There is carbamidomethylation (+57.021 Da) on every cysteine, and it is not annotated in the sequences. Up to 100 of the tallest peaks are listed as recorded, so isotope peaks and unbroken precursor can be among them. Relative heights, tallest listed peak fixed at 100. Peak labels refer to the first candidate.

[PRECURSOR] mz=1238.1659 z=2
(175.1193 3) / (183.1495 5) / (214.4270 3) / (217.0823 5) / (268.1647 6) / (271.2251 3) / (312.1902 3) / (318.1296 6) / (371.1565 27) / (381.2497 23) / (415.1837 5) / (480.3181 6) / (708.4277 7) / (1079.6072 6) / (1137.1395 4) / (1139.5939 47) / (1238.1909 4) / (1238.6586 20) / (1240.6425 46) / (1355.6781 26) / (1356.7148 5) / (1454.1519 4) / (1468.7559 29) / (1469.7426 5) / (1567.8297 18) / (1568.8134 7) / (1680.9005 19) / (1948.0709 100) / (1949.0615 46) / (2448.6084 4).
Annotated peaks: 175.1193 (y1); 1139.5939 (y10); 1240.6425 (y11); 1355.6781 (y12); 1468.7559 (y13); 1567.8297 (y14); 1680.9005 (y15); 1948.0709 (y18); 1079.6072 (y20(2+)); 217.0823 (b2); 318.1296 (b3); 415.1837 (b4); 268.1647 (IPG internal); 312.1902 (TPI internal); 371.1565 (DTPG internal); 381.2497 (IPGL internal); 480.3181 (PGLLV internal); 1949.0615 (y18 iso1)
Peptide candidates: {"SETPIPGLLVIDTPGHEVFANLR": "99%"}
Modified residues: none
Chemical formula: C112H179N29O34
Backbone bonds with an ion: 11 of 22
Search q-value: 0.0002
Protein: Probable translation initiation factor IF-2 (aIF-2, A0A060HQ01)
Position in protein: 66-88
Species: Nitrososphaera viennensis
Neutral mass: 2474.317 Da

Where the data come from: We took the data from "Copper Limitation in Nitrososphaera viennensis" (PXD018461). Taxonomy: Nitrososphaera viennensis EN76. Peptides were generated by digestion with trypsin. The spectra were recorded on Q Exactive Plus. Fragment peaks have been charge-reduced to 1+ wherever their charge could be determined.